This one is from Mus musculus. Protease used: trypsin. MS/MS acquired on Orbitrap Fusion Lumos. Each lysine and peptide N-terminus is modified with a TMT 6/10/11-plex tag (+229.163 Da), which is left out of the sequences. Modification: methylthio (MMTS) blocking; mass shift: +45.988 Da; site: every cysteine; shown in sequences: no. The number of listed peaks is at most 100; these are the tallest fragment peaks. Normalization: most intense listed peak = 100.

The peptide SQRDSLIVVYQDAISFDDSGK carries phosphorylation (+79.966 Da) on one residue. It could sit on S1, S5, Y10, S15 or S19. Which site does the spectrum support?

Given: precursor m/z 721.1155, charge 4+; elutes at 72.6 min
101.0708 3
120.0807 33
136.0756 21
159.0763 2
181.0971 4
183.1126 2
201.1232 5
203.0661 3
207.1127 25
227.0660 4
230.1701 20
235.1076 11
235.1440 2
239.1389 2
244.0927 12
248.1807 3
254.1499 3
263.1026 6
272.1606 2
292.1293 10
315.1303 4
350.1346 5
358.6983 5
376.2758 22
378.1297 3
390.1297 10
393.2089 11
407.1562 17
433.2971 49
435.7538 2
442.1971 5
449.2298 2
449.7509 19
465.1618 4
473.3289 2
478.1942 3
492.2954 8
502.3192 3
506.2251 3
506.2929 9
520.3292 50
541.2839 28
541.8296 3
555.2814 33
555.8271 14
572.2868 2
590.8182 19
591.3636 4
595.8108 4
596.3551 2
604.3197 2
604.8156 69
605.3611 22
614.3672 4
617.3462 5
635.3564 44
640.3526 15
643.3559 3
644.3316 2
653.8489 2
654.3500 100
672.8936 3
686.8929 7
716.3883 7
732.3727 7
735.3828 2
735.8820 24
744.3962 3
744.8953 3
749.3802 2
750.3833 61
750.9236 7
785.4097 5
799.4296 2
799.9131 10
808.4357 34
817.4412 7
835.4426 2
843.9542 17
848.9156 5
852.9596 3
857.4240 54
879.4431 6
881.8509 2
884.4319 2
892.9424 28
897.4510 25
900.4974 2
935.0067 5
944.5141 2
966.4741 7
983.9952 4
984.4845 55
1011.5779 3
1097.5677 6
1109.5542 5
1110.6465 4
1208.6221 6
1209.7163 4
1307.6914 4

Looking at b4(2+) at 358.6983 and b4 at 716.3883, the match is with S5, not with S1. The modification must be on S5, not on Y10, to fit b7(2+) at 555.2814, b8(2+) at 604.8156 and b9(2+) at 654.3500. Ion evidence (b8(2+) at 604.8156, b9(2+) at 654.3500 and b12(2+) at 857.4240) fits S5, not S15. The modification is located at S5, i.e. SQRDS[Phospho]LIVVYQDAISFDDSGK.

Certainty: 0.98
Fragment ions:
101.07 → imm Q
120.08 → imm F
136.08 → imm Y
183.11 → internal-IS-18
201.12 → internal-IS
203.07 → internal-DS
207.11 → internal-SF-28
230.17 → cleaved tag
235.11 → internal-SF
244.09 → internal-QD
254.15 → internal-AIS-18
263.10 → internal-FD
272.16 → internal-AIS
292.13 → internal-YQ
315.13 → internal-QDA
350.13 → internal-SFD
358.70 → b4(2+)
376.28 → y1
378.13 → internal-FDD
393.21 → b5-98(2+)
407.16 → internal-YQD
433.30 → y2
442.20 → b5(2+)
449.23 → y6(2+)
449.75 → b6-98(2+)
465.16 → internal-SFDD
478.19 → internal-YQDA
502.32 → y3-18
506.23 → internal-VYQD
506.29 → b7-98(2+)
520.33 → y3
555.28 → b7(2+)
555.83 → b8-98(2+)
595.81 → b8-18(2+)
604.82 → b8(2+)
605.36 → b9-98(2+)
617.35 → y4-18
635.36 → y4
654.35 → b9(2+)
686.89 → b10-98(2+)
716.39 → b4
732.37 → y5-18
735.88 → b10(2+)
750.38 → y5
750.92 → b11-98(2+)
785.41 → b5-98
799.91 → b11(2+)
808.44 → b12-98(2+)
843.95 → b13-98(2+)
848.92 → b12-17(2+)
857.42 → b12(2+)
879.44 → y6-18
884.43 → b13-17(2+)
892.94 → b13(2+)
897.45 → y6
900.50 → b14-98(2+)
966.47 → y7-18
984.00 → b15-18(2+)
984.48 → y7
1011.58 → b7-98
1097.57 → y8
1109.55 → b7
1110.65 → b8-98
1208.62 → b8
1209.72 → b9-98
1307.69 → b9